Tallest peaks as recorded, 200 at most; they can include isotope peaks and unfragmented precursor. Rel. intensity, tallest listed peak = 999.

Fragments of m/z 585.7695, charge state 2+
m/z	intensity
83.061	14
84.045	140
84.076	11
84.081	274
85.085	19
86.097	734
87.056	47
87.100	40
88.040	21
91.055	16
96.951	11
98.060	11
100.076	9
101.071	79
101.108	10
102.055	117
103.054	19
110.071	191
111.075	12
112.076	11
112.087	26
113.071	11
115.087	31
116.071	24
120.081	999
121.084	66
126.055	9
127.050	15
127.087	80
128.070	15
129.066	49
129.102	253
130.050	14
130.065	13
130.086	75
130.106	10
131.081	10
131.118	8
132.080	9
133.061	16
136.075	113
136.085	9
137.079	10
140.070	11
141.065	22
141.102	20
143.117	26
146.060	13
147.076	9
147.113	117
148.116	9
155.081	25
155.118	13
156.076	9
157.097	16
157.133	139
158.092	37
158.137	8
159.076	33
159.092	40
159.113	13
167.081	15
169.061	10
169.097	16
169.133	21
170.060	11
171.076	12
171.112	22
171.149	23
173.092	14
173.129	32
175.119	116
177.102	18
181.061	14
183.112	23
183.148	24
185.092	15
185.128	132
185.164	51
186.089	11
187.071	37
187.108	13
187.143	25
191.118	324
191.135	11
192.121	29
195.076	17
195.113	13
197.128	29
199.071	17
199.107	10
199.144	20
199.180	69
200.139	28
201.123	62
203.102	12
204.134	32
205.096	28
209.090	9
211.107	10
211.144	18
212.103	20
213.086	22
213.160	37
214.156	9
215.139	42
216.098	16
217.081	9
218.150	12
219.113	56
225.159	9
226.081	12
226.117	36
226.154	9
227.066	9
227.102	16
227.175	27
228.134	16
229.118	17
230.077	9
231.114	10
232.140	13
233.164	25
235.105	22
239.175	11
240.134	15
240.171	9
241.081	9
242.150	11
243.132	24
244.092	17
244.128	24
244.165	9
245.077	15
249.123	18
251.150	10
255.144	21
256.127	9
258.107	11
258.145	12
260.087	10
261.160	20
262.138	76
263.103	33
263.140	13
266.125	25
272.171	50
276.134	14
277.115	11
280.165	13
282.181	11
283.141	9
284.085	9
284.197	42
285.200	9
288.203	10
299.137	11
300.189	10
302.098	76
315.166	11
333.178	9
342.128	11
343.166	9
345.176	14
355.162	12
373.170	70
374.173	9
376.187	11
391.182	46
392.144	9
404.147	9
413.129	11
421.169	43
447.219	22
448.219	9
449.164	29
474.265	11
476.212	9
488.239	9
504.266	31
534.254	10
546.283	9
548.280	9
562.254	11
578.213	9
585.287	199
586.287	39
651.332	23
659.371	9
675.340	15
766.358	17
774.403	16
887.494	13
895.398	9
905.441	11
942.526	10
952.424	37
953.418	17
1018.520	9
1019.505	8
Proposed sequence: AFGEDFLEDK
Conf.: very high, 99%
Modifications: none
Calculated monoisotopic mass: 1169.5241 Da
Matched intensity: 54%
Backbone bonds with an ion: 8 of 9
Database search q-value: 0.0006
Assignments: 84.05 [immonium E-H2O], 84.08 [immonium K-NH3], 85.09 [immonium K-NH3 13C], 86.10 [immonium L/I], 87.10 [immonium L/I 13C], 88.04 [immonium D], 101.11 [immonium K], 102.06 [immonium E], 120.08 [immonium F], 121.08 [immonium F 13C], 129.10 [y1-H2O+], 130.09 [y1-NH3+], 147.11 [y1+], 148.12 [y1+ 13C], 159.08 [int(GE-CO)], 169.06 [int(GE-H2O)], 177.10 [int(FG-CO)], 187.07 [int(GE)], 191.12 [a2+], 192.12 [a2+ 13C], 205.10 [int(FG)], 215.14 [int(LE-CO)], 217.08 [int(ED-CO)], 219.11 [b2+], 227.07 [int(ED-H2O)], 233.16 [int(FL-CO)], 243.13 [int(LE)], 244.13 [y2-H2O+], 245.08 [int(ED)], 261.16 [int(FL)], 262.14 [y2+], 263.10 [int(DF)], 263.14 [y2+ 13C], 276.13 [b3+], 284.09 [int(GED-H2O)], 302.10 [int(GED)], 373.17 [y3-H2O+], 374.17 [y3-H2O+ 13C], 376.19 [int(DFL)], 391.18 [y3+], 392.14 [int(EDF)], 449.16 [int(FGED)], 504.27 [y4+], 651.33 [y5+], 766.36 [y6+], 895.40 [y7+], 952.42 [y8+]

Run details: Peptides were generated by digestion with trypsin. Frag. method: HCD.